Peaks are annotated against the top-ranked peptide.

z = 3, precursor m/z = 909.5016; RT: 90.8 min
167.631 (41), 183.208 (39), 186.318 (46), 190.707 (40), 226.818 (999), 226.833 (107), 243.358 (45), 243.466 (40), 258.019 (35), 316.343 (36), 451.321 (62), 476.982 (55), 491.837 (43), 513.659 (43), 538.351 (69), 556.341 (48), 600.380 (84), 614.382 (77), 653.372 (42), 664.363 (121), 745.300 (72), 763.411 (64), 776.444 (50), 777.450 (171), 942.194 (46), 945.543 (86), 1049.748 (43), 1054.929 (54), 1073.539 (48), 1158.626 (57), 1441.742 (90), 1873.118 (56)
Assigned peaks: y1 +K[TMTpro] (451.32), y2 +S (538.35), y3 +D (653.37), y6 +EQY (1073.54), y10 (1441.74), b3 +[TMTpro]-MID (664.36), b4 +L (777.45), b6 +PA (945.54)
What it could be:
#1 [TMTpro]-MIDLPALNLPTGLEQYDSK[TMTpro] (confidence 90%)
Modified residues: a TMTpro tag on the N-terminus and a TMTpro tag on K19
Chemical formula: C110[13C]14H202N24[15N]4O37S
Theoretical neutral mass: 2725.4857 Da
Taxon: Bdellovibrio bacteriovorus

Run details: The sample comes from Bdellovibrio bacteriovorus HD100. Conditions of this sample: strain: HD100 and K-12 MG1655; material: cell pellet; genotype: wild type; medium: Ca/HEPES buffer. Protease used: trypsin. Data acquired on Orbitrap Fusion Lumos.